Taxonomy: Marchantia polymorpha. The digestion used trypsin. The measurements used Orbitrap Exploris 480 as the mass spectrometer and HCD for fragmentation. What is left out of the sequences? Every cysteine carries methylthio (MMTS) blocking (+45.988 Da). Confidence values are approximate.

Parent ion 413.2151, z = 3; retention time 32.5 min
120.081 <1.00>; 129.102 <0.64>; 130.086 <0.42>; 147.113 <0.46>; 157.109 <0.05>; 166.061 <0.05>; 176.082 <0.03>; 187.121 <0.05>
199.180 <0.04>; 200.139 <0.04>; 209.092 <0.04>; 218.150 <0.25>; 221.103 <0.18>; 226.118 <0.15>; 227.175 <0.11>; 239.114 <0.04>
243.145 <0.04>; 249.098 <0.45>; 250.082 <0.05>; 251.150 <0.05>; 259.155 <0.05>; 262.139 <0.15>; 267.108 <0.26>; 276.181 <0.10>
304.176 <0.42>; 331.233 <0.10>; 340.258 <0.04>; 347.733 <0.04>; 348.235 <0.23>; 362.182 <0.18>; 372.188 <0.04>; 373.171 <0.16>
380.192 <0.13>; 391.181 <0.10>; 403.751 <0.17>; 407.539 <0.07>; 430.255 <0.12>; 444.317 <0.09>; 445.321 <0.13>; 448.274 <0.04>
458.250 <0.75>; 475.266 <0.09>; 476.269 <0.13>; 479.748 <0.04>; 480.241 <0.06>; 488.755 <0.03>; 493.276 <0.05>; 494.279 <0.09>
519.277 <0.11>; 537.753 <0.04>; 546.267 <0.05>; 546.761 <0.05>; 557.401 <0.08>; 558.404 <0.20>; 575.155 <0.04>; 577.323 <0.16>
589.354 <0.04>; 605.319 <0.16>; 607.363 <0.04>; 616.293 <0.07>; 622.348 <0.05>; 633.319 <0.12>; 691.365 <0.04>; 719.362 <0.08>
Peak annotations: 120.081 imm. F | 129.102 y1-H2O | 130.086 y1-NH3 | 147.113 y1 | 243.145 internal NK | 262.139 y2 | 276.181 a2 | 304.176 b2 | 372.188 internal NKE | 373.171 y3-H2O | 391.181 y3 | 407.539 prec-NH3(3+) | 430.255 a4 | 458.250 b4 | 479.748 b8-H2O(2+) | 480.241 b8-NH3(2+) | 488.755 b8(2+) | 519.277 y4 | 537.753 b9-NH3(2+) | 546.267 b9(2+) | 577.323 a5 | 605.319 b5 | 616.293 y5-NH3 | 633.319 y5 | 691.365 a6 | 719.362 b6
Possible identities:
#1 RFPGFNKEDK | 0.99
PTMs: none | Chemical formula: C56H84N16O16 | Explained intensity: 58% | Bond coverage: 7 of 9
Probably co-isolated: EHILLAK/2 at m/z 412.25, with 218.150 y2 | 267.108 b2 | 331.233 y3 | 380.192 b3 | 444.317 y4 | 493.276 b4 | 557.401 y5